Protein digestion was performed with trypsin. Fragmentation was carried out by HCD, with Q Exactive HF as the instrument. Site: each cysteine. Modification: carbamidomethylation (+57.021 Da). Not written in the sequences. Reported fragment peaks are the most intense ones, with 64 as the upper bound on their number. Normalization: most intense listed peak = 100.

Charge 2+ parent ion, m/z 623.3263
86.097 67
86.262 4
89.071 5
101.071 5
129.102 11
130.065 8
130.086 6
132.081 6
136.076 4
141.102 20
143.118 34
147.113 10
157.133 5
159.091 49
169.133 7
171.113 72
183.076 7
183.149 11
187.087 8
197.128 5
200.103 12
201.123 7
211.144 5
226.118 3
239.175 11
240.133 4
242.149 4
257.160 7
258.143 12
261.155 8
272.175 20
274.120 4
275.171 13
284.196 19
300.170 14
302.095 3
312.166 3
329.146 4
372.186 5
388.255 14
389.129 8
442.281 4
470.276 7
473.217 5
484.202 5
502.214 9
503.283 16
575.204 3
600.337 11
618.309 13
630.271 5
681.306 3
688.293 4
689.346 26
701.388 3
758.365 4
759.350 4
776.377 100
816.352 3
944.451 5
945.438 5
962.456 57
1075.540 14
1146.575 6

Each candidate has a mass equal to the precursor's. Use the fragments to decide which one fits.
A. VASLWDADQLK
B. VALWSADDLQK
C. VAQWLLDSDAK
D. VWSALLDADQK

Choice B, VALWSADDLQK.

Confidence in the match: secure, 99%
Peak identities:
| m/z | ion |
|---|---|
| 147.113 | y(1) |
| 275.171 | y(2) |
| 388.255 | y(3) |
| 503.283 | y(4) |
| 618.309 | y(5) |
| 689.346 | y(6) |
| 776.377 | y(7) |
| 962.456 | y(8) |
| 1075.540 | y(9) |
| 1146.575 | y(10) |
| 171.113 | b(2) |
| 284.196 | b(3) |
| 470.276 | b(4) |
| 129.102 | y(1)-H2O |
| 130.086 | y(1)-NH3 |
| 257.160 | y(2)-H2O |
| 258.143 | y(2)-NH3 |
| 758.365 | y(7)-H2O |
| 759.350 | y(7)-NH3 |
| 944.451 | y(8)-H2O |
| 945.438 | y(8)-NH3 |
| 473.217 | y(8)-NH3²⁺ |
| 143.118 | a(2) |
| 442.281 | a(4) |
| 242.149 | int LQ |
| 272.175 | int LW-CO |
| 274.120 | int WS |
| 300.170 | int LW |
| 302.095 | int ADD |
| 389.129 | int SADD |
| 86.097 | Imm-L/I |
| 101.071 | Imm-Q |
| 159.091 | Imm-W |